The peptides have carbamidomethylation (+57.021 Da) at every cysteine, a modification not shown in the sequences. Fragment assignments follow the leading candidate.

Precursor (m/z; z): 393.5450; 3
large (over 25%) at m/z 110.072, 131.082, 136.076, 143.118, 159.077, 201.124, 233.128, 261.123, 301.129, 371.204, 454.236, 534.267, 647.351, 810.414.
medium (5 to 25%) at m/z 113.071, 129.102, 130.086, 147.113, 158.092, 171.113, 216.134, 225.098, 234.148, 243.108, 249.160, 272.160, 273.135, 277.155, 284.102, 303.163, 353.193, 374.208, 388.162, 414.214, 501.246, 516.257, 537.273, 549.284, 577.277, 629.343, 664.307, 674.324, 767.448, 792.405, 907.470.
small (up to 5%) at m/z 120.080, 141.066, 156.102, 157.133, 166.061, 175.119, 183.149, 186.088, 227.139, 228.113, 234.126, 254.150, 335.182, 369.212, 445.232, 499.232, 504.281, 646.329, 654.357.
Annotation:
ion	m/z
y1 +K	147.11
y2 +S	234.15
y3 +H	371.20
y4 +Y	534.27
y5 +I	647.35
y6 +Y	810.41
y7 +P	907.47
y7^2	454.24
y7^3	303.16
b2 +TG	159.08
b3 +L	272.16
b4 +P	369.21
y1-18	129.10
y1-17	130.09
y2-18	216.13
y3-18	353.19
y4-18	516.26
y5-18	629.34
y6-18	792.41
y7-18^2	445.23
b2-18	141.07
b3-18	254.15
a2	131.08
internal-GL-28	143.12
internal-GL	171.11
internal-HS	225.10
internal-PY-28	233.13
internal-YI-28	249.16
internal-PY	261.12
internal-YH-28	273.14
internal-YI	277.16
internal-YH	301.13
internal-LPY	374.21
internal-YHS	388.16
internal-IYH	414.21
internal-IYHS	501.25
internal-PYIY	537.27
internal-YIYH	577.28
Imm-H	110.07
Imm-Y	136.08
Proposed peptide: TGLPYIYHSK
Certainty: 99%
Mods: none
Precursor mass error: +0.0 ppm
Intensity explained: 86%
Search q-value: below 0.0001
Observed mass: 1177.613 Da
Order not shown by the fragments: T1-G2

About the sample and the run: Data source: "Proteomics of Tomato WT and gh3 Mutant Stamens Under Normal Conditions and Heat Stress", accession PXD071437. The sample analysed here came from Solanum lycopersicum. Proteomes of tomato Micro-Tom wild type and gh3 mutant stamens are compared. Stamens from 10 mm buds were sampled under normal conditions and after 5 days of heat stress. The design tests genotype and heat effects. Sample conditions: strain: Micro-Tom; material: stamens from 10 mm floral buds. The proteins underwent trypsin digestion. Tandem mass spectra were obtained on Q Exactive.